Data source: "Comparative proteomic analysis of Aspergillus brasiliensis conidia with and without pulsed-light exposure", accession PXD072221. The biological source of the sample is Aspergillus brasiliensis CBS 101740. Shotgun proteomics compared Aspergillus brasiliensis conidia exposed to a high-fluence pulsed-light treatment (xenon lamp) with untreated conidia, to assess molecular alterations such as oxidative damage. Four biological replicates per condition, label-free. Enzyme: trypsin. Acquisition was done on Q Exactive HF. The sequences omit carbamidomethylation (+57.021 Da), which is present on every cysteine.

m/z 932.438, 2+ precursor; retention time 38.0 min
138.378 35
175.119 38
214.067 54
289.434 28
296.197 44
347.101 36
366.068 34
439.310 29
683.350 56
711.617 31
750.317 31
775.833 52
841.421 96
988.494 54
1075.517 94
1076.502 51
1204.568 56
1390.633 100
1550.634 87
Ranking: {"ISICGEESFGTGSNHIR": "high"}
Calculated monoisotopic mass: 1862.8581 Da
Matched intensity: 71%
From protein: Phosphoglucomutase (ASPBRDRAFT_26569, A0A1L9UWS2)
Location: 361-377
Species: Aspergillus brasiliensis
Observed mass: 1862.861 Da
Residues the ladder does not order: I1-I3, G5-E6, G10-T11, G12-I16
Peak identities:
y1	175.12
y6	683.35
y8	841.42
y9	988.49
y10	1075.52
y11	1204.57
y13	1390.63
y14	1550.63
y14^2+	775.83
b3-H2O	296.20
internal-CGE	347.10